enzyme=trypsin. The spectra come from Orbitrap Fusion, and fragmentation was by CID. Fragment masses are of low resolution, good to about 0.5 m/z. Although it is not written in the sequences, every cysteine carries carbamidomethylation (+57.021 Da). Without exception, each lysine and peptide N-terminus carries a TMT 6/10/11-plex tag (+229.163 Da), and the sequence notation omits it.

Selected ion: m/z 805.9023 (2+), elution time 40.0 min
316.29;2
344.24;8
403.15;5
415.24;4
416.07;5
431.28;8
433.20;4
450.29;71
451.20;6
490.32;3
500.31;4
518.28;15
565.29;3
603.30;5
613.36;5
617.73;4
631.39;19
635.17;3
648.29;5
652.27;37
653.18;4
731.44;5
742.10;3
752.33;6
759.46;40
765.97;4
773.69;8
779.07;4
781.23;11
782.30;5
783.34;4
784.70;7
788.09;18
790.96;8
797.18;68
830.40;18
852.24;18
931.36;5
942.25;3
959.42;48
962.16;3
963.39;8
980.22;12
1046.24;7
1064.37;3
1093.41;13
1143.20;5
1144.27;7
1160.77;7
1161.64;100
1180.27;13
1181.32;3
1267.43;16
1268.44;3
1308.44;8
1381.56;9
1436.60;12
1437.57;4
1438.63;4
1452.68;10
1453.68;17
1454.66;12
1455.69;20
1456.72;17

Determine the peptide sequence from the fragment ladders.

Precursor (2+) at m/z 805.9023: neutral mass 1609.790 Da.

y ions: C-terminus first, starting mass water plus a proton (19.018):
y(n) 450.29: +431.27 = an unassigned stretch
y(n) 565.29: +115.00 = D
y(n) 652.27: +86.98 = S
y(n) 781.23: +128.96 = E
y(n) 852.24: +71.01 = A
y(n) 980.22: +127.98 = Q
y(n) 1093.41: +113.19 = L/I
y(n) 1180.27: +86.86 = S
y(n) 1267.43: +87.16 = S
Mass difference, last y ion to MH+: 343.37 = N with the terminal +229.16

b-ion series, N-terminus onward, starting at 1.007 (a proton):
b1 344.24: +343.23 = N with the terminal +229.16
b2 431.28: +87.04 = S
b3 518.28: +87.00 = S
b4 631.39: +113.11 = L/I
b5 759.46: +128.07 = Q
b6 830.40: +70.94 = A
b7 959.42: +129.02 = E
b9 1161.64: +202.22 = possibly A + M, or D + S, or T + T
b10 1308.44: +146.80 = F
b11 1436.60: +128.16 = Q
Subtracting water and the last b ion from MH+: 156.19 = R

Assigned peptide NSSLQAESDFQR, theoretical mass 1609.790 Da. Caveat: nothing in these steps tells L from I.

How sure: 0.99
Interpreted peaks:
| m/z | ion |
|---|---|
| 316.29 | a1 |
| 344.24 | b1 |
| 403.15 | a2 |
| 431.28 | b2 |
| 433.20 | y3-NH3 |
| 450.29 | y3 |
| 451.20 | y3 isotope |
| 490.32 | a3 |
| 500.31 | b3-H2O |
| 518.28 | b3 |
| 565.29 | y4 |
| 603.30 | a4 |
| 613.36 | b4-H2O |
| 631.39 | b4 |
| 635.17 | y5-NH3 |
| 652.27 | y5 |
| 653.18 | y5 isotope |
| 731.44 | a5 |
| 759.46 | b5 |
| 781.23 | y6 |
| 782.30 | y6 isotope |
| 797.18 | p-H2O(2+) |
| 830.40 | b6 |
| 852.24 | y7 |
| 931.36 | a7 |
| 959.42 | b7 |
| 963.39 | y8-NH3 |
| 980.22 | y8 |
| 1093.41 | y9 |
| 1161.64 | b9 |
| 1180.27 | y10 |
| 1181.32 | y10 isotope |
| 1267.43 | y11 |
| 1268.44 | y11 isotope |
| 1308.44 | b10 |
| 1436.60 | b11 |
| 1437.57 | b11 isotope |